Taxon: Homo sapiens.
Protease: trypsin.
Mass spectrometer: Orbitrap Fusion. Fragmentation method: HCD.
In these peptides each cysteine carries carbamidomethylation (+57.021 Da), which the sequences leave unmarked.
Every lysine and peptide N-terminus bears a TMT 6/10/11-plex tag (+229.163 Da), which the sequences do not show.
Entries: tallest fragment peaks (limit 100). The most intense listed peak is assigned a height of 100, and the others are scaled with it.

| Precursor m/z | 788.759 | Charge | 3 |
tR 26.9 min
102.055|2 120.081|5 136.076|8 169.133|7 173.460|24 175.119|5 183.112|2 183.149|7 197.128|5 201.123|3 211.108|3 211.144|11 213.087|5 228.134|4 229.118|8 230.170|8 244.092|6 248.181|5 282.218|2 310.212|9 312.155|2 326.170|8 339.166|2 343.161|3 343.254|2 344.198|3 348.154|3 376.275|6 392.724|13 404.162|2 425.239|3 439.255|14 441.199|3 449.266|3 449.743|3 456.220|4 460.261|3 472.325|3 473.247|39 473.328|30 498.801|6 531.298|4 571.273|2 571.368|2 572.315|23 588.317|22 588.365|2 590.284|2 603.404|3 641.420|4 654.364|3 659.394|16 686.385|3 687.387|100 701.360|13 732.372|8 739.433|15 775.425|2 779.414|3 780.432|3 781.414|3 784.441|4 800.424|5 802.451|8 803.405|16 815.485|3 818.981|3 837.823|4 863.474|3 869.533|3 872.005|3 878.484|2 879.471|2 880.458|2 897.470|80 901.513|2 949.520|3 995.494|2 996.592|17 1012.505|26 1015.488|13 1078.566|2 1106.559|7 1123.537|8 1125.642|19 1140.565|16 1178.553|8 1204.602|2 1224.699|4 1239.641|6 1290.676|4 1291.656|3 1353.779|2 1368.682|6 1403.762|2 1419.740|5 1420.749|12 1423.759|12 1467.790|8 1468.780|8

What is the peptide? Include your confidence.
TEAGVPLVEVQDPVEVPSGGR
P(correct): 99%

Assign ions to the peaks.
175.119 [y1]; 473.247 [y5]; 572.315 [y6]; 701.360 [y7]; 800.424 [y8]; 1012.505 [y10]; 1140.565 [y11]; 1239.641 [y12]; 1368.682 [y13]; 460.261 [b2]; 531.298 [b3]; 588.317 [b4]; 687.387 [b5]; 784.441 [b6]; 996.592 [b8]; 1125.642 [b9]; 1224.699 [b10]; 1467.790 [b12]; 456.220 [y5-NH3]; 879.471 [y9-H2O]; 880.458 [y9-NH3]; 1123.537 [y11-NH3]; 659.394 [a5]; 169.133 [int VP-CO]; 183.149 [int PL-CO]; 197.128 [int VP]; 201.123 [int VE-CO]; 211.108 [int VE-H2O]; 211.144 [int PL]; 213.087 [int DP]; 228.134 [int VQ]; 229.118 [int VE]; 244.092 [int QD]; 310.212 [int VPL]; 312.155 [int DPV]; 326.170 [int PVE]; 343.161 [int VQD]; 425.239 [int PVEV]; 439.255 [int PLVE]; 441.199 [int DPVE]; 102.055 [immonium E]; 230.170 [cleaved tag]
Likely co-fragmented peptide: NTGTEAPDYLATVDVDPK/3 at m/z 788.75, with 376.275 [y1]; 473.328 [y2]; 732.372 [b5]; 802.451 [y5]; 803.405 [b6]; 1015.488 [b8]; 1178.553 [b9]